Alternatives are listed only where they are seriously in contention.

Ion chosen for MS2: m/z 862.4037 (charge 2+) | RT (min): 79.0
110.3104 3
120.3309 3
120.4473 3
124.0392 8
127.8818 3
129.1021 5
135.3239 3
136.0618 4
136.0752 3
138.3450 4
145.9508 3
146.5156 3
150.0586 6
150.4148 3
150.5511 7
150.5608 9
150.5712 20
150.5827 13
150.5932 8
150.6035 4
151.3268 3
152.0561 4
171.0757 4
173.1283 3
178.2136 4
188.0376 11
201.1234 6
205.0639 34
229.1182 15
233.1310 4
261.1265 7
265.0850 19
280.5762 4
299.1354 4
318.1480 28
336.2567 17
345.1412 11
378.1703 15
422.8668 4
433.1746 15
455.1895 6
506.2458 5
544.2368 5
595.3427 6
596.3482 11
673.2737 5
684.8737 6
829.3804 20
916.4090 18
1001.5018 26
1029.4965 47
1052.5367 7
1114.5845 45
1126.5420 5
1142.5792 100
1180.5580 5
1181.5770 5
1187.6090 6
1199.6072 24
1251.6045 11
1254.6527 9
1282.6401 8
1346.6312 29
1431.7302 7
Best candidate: (+42.01)-SNTQAERSIIGM(+15.99)IDM, probability 99%
Modifications: acetylation on the N-terminus and oxidation on M12; Chemical formula: C69H118N20O27S2; Monoisotopic mass: 1722.7917 Da; Share of listed intensity explained: 71%; Bonds covered: 12 of 14; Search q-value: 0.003; Neutral mass: 1722.793 Da
Assigned peaks:
150.0586: y1
173.1283: internal SI-CO
201.1234: internal SI
205.0639: internal GM(+15.99)
229.1182: internal ID
233.1310: internal M(+15.99)I-CO
261.1265: internal M(+15.99)I
265.0850: y2
318.1480: internal IGM(+15.99)
345.1412: b3
378.1703: y3
433.1746: internal GM(+15.99)ID
455.1895: b4-H2O
506.2458: b9-H2O++
544.2368: b5
673.2737: b6
829.3804: b7
916.4090: b8
1001.5018: a9
1029.4965: b9
1114.5845: a10
1142.5792: b10
1180.5580: y10
1181.5770: b11-H2O
1187.6090: y11-CH4SO
1199.6072: b11
1251.6045: y11
1282.6401: b12-CH4SO
1346.6312: b12

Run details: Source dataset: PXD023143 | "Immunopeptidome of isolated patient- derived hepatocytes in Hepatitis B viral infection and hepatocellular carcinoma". Material from Homo sapiens was analysed. The sample: extract: HLA-I bound peptides (immunoprecipitation). Note that the peptides were measured with no protease digestion. Fragment spectra were generated by HCD and measured on Orbitrap Fusion Lumos.